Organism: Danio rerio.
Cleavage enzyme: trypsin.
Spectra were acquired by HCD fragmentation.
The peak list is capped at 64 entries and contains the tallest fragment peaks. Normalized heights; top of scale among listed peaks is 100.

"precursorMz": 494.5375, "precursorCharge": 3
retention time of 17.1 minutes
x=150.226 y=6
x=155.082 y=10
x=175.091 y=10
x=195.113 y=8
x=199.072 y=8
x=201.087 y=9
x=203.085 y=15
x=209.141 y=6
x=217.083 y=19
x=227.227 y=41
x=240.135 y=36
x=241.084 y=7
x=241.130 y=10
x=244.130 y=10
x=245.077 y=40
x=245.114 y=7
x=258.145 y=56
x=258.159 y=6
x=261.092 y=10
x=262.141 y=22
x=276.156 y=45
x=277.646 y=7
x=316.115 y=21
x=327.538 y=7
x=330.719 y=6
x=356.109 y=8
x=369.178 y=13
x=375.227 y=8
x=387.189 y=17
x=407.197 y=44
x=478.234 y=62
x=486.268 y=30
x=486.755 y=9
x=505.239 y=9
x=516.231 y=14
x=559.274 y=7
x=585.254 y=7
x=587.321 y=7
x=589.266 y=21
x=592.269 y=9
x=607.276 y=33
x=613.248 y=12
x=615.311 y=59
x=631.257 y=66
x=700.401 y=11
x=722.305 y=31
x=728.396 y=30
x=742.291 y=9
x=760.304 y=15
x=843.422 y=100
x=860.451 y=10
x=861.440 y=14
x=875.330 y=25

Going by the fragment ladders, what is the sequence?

The precursor is at m/z 494.5375, its charge is 3+, and its neutral mass is 1480.591 Da.

Reading from the C-terminal end, the y series starts at water plus a proton (19.018):
y2 276.156: +257.138 = possibly E + K, or R + T
y3 407.197: +131.041 = M
y4 478.234: +71.037 = A
y5 607.276: +129.042 = E
y6 722.305: +115.029 = D
From the end of the y ladder to the whole peptide (MH+): 759.29 = a stretch of undetermined residues

Series: b; read from: N-terminus; start: a proton (1.007):
b2 258.145: +257.138 = possibly E + K, or R + T
b3 387.189: +129.044 = E
b4 516.231: +129.042 = E
b5 631.257: +115.026 = D
b6 760.304: +129.047 = E
b7 875.330: +115.026 = D

Partial sequence: [gap 257.138]EEDEDEAM[gap 257.138].

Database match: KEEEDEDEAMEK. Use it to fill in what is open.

257.138: KE, 257.138 by calculation
257.138: EK, 257.138 by calculation
Calculated mass 1480.588 Da; observed 1480.591 Da.

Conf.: 0.98
Peak annotations:
276.156: y2
407.197: y3
478.234: y4
607.276: y5
722.305: y6
258.145: b2
387.189: b3
516.231: b4
631.257: b5
760.304: b6
875.330: b7
589.266: y5-H2O
240.135: b2-H2O
369.178: b3-H2O
613.248: b5-H2O
742.291: b6-H2O
175.091: int. AM-CO
201.087: int. EA
203.085: int. AM
217.083: int. ED-CO
245.077: int. ED
261.092: int. ME
316.115: int. DEA